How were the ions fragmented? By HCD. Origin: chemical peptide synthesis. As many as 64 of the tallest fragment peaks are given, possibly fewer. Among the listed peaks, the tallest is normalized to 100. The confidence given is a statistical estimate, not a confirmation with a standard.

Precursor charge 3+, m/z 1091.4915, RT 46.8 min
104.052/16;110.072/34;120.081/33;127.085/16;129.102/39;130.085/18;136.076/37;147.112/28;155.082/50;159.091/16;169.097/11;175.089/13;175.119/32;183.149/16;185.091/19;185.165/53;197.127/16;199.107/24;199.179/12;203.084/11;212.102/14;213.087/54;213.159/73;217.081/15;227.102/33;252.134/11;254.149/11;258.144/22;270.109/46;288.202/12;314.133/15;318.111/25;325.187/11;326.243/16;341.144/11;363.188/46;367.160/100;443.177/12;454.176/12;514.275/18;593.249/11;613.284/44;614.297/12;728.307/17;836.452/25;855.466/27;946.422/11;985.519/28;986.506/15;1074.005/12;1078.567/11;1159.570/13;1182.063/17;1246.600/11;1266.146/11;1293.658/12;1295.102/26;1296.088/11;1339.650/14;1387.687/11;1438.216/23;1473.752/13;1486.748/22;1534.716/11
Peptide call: MADPGPDPESESESVFPREVGLFADSYSEK
Probability: 90%
Precursor mass error: +0.7 ppm; Explained intensity: 43%; Bond coverage: 11 of 29; Precursor neutral mass: 3271.453 Da
Explained peaks:
m/z 104.052: imm. M
m/z 120.081: imm. F
m/z 129.102: y1-H2O
m/z 130.085: y1-NH3
m/z 136.076: imm. Y
m/z 147.112: y1
m/z 175.089: a2
m/z 203.084: b2
m/z 252.134: internal PGP
m/z 258.144: y2-H2O
m/z 270.109: internal DPG
m/z 314.133: internal PES
m/z 318.111: b3
m/z 341.144: internal ADPG
m/z 363.188: y3
m/z 367.160: internal DPGP
m/z 443.177: internal PESE
m/z 454.176: b5-H2O
m/z 613.284: y5
m/z 728.307: y6
m/z 946.422: y8
m/z 1074.005: y19^2
m/z 1182.063: y21^2
m/z 1246.600: y22^2
m/z 1295.102: y23^2